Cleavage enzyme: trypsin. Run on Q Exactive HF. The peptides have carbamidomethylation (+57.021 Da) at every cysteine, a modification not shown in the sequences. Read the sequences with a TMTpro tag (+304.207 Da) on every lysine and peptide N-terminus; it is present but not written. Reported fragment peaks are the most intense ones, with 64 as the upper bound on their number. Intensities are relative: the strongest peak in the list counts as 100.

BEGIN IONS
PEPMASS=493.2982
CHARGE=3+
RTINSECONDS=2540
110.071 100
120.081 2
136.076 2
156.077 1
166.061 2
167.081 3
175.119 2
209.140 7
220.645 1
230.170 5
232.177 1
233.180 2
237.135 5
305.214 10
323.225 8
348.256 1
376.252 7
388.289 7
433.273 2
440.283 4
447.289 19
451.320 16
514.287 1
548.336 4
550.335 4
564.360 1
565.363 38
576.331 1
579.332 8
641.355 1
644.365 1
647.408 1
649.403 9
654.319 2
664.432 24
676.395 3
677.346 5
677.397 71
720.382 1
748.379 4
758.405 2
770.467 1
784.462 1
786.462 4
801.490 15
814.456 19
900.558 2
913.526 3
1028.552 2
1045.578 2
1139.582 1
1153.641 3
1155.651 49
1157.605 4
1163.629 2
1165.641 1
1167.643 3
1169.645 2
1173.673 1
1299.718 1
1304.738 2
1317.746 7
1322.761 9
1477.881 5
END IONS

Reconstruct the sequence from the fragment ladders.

The neutral mass of the precursor (m/z 493.2982, 3+) is 1476.873 Da.

y series read C-terminus first; origin at water plus a proton (19.018):
y1 451.320: +432.302 = K(+304.21)
y2 565.363: +114.043 = N
y3 664.432: +99.069 = V
y4 801.490: +137.058 = H
y5 900.558: +99.068 = V
Gap from the last y ion to MH+: 577.32 = possibly C(+57.02) + L/I, or S + W, after taking off the terminal +304.21 (order not shown)

b ladder, read from the N-terminal end, beginning with a proton (1.007):
b1 376.252: +375.245 = A with the terminal +304.21
b2 447.289: +71.037 = A
b4 677.397: +230.108 = possibly E + T, or M + V (order not shown)
b5 814.456: +137.059 = H
b6 913.526: +99.070 = V
Between the last b ion and the whole peptide (MH+ - H2O): 546.34 = possibly K(+304.21) + N (order not shown)

From b 447.289, y 900.558 and the neutral mass: 131.04 = M

AAMVHVNK matches; calculated mass 1476.873 Da.

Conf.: high, 99%
Peak assignments: y1 = 451.320, y2 = 565.363, y3 = 664.432, y4 = 801.490, y5 = 900.558, b1 = 376.252, b2 = 447.289, b4 = 677.397, b5 = 814.456, b6 = 913.526, b7^2 = 514.287, y2-NH3 = 548.336, y3-NH3 = 647.408, y4-NH3 = 784.462, a1 = 348.256, a3 = 550.335, a4 = 649.403, a5 = 786.462, precursor = 1477.881, internal-VH-CO = 209.140, internal-VH = 237.135, imm(H) = 110.071, intact tag = 305.214